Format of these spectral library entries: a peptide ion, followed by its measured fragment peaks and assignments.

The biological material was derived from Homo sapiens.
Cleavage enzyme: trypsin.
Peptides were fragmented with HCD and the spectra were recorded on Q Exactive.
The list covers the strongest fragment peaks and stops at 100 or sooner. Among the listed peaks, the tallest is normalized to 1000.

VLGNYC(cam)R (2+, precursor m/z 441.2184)
- 101.07, 17
- 102.06, 23
- 110.07, 98
- 112.09, 46 immonium R-NH3
- 115.09, 15
- 116.07, 18
- 120.08, 80
- 129.10, 94
- 130.09, 47
- 133.04, 22 immonium C(cam)
- 136.08, 265 immonium Y
- 147.11, 16
- 158.09, 62 y1-NH3
- 172.07, 49 internal GN
- 175.12, 211 y1
- 181.06, 16
- 181.10, 18
- 185.16, 572 a2
- 186.12, 14
- 203.06, 15
- 210.02, 15
- 211.01, 16
- 213.16, 80 b2
- 275.11, 15
- 285.15, 19 internal LGN
- 290.11, 23
- 318.12, 122 y2-NH3
- 335.14, 66 y5^2
- 431.75, 16
- 481.19, 58 y3-NH3
- 498.21, 74 y3
- 505.23, 22
- 595.23, 25 y4-NH3
- 612.25, 74 y4
- 652.25, 77 y5-NH3
- 669.28, 1000 y5
- 765.34, 23 y6-NH3
- 782.36, 266 y6
ID confidence: near certain

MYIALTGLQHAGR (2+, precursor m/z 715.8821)
- 100.11, 697
- 104.05, 183 immonium M
- 110.07, 97 immonium H
- 136.08, 177 immonium Y
- 148.07, 26
- 157.13, 30 internal IA-CO
- 175.12, 66 y1
- 185.13, 150 internal IA
- 199.14, 75
- 222.09, 159
- 232.14, 77 y2
- 249.16, 81 internal YI-CO
- 267.09, 37
- 267.12, 1000 a2
- 277.15, 43 internal YI
- 286.18, 31 internal ALT
- 295.11, 921 b2
- 300.19, 129
- 303.18, 96 y3
- 316.17, 40
- 348.19, 115 internal YIA
- 369.70, 35 y7^2
- 381.25, 29
- 382.25, 39
- 399.26, 172 internal IALT
- 400.26, 202
- 408.19, 302 b3
- 420.23, 24 y8^2
- 423.21, 32 y4-NH3
- 440.24, 135 y4
- 451.24, 31 a4
- 468.28, 171
- 469.28, 396
- 476.77, 73 y9^2
- 479.23, 149 b4
- 486.29, 133
- 487.30, 250
- 503.29, 30 y10-H2O^2
- 512.29, 35 y10^2
- 568.29, 79 y5
- 568.83, 71 y11^2
- 581.36, 38
- 582.37, 281
- 600.38, 28
- 608.31, 25
- 681.38, 107 y6
- 738.40, 446 y7
- 739.41, 125
- 822.42, 33 y8-NH3
- 839.29, 36
- 839.45, 792 y8
- 952.53, 440 y9
- 1023.57, 678 y10
- 1136.65, 274 y11
ID confidence: near certain

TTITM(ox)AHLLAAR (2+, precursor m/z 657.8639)
- 110.07, 315 immonium H
- 120.08, 155
- 129.10, 146
- 130.09, 284
- 136.08, 139
- 147.11, 150
- 175.11, 112 a2
- 175.12, 285 y1
- 178.05, 92
- 185.09, 154 b2-H2O
- 203.10, 485 b2
- 210.03, 303
- 214.12, 92
- 215.14, 85 internal TI
- 260.20, 99
- 298.18, 285 b3-H2O
- 417.75, 81
- 430.27, 320 y4
- 464.00, 1000
- 468.27, 101
- 500.77, 106
- 543.36, 421 y5
- 548.32, 84
- 556.82, 84 y10^2
- 625.86, 215 precursor-CH4SO^2
- 680.42, 385 y6
- 751.45, 404 y7
- 834.48, 293
- 935.54, 474 y9-CH4SO
- 999.53, 287 y9
ID confidence: near certain